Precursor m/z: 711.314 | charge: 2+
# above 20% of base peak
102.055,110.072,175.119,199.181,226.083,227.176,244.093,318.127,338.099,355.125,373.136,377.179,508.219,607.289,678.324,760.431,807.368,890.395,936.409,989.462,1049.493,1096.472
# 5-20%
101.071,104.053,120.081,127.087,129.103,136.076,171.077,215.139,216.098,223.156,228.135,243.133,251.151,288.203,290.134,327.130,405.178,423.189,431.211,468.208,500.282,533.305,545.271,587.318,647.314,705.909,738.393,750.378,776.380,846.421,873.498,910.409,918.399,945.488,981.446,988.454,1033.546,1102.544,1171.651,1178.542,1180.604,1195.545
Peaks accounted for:
* 102.06 = a(1)
* 104.05 = Imm-M
* 175.12 = y(1)
* 215.14 = internal EL-CO
* 216.10 = a(2)
* 226.08 = b(2)-H2O
* 243.13 = internal EL
* 244.09 = b(2)
* 355.13 = b(3)-H2O
* 373.14 = b(3)
* 377.18 = y(3)
* 468.21 = b(4)-H2O
* 508.22 = y(4)
* 607.29 = y(5)
* 678.32 = y(6)
* 807.37 = y(7)
* 918.40 = y(8)-H2O
* 936.41 = y(8)
* 1049.49 = y(9)
* 1178.54 = y(10)
Interpretation: ENELEEAVMSDR - 0.99
Backbone bonds with an ion: 9 of 11
Measured neutral mass: 1420.613 Da
Stretches of unproven order: E1-N2, S10-D11

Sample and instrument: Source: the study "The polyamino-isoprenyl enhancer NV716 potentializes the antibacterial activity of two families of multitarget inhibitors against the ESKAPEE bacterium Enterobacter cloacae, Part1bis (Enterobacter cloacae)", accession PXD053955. The specimen is from Enterobacter cloacae. Recorded for this sample: strain: ATCC 23355; material: cell lysate; extract: streptavidin enrichment of click-labelled proteins. The proteins were cleaved with trypsin. The experiment used Q Exactive Plus as its mass spectrometer. Note that fragments of known charge are reported as if singly charged.